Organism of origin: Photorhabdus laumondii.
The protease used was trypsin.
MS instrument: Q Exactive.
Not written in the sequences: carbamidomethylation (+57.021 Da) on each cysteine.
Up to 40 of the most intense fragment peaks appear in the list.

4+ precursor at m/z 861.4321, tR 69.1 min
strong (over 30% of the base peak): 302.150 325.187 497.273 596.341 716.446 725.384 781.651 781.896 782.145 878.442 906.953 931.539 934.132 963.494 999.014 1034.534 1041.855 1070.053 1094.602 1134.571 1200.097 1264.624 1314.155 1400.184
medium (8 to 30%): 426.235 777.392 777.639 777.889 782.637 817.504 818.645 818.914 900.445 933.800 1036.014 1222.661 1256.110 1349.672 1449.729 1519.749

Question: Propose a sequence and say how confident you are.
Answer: ATFPQVTAVEMEAAAIGHVCHQYNTPFVVVR
Confidence: 99%

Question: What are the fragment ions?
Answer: 716.446 is y(6); 817.504 is y(7); 931.539 is y(8); 1094.602 is y(9); 1222.661 is y(10); 1519.749 is y(12); 878.442 is y(14)²⁺; 906.953 is y(15)²⁺; 963.494 is y(16)²⁺; 999.014 is y(17)²⁺; 1034.534 is y(18)²⁺; 1070.053 is y(19)²⁺; 1134.571 is y(20)²⁺; 1200.097 is y(21)²⁺; 1264.624 is y(22)²⁺; 1314.155 is y(23)²⁺; 1349.672 is y(24)²⁺; 1400.184 is y(25)²⁺; 933.800 is y(25)³⁺; 1449.729 is y(26)²⁺; 1041.855 is y(28)³⁺; 781.651 is y(28)⁴⁺; 1256.110 is y(22)-NH3²⁺; 302.150 is b(3)-H2O; 325.187 is internal PQV; 426.235 is internal PQVT; 497.273 is internal PQVTA; 596.341 is internal PQVTAV; 781.896 is y(28)⁴⁺+i; 782.145 is y(28)⁴⁺+2i; 934.132 is y(25)³⁺+i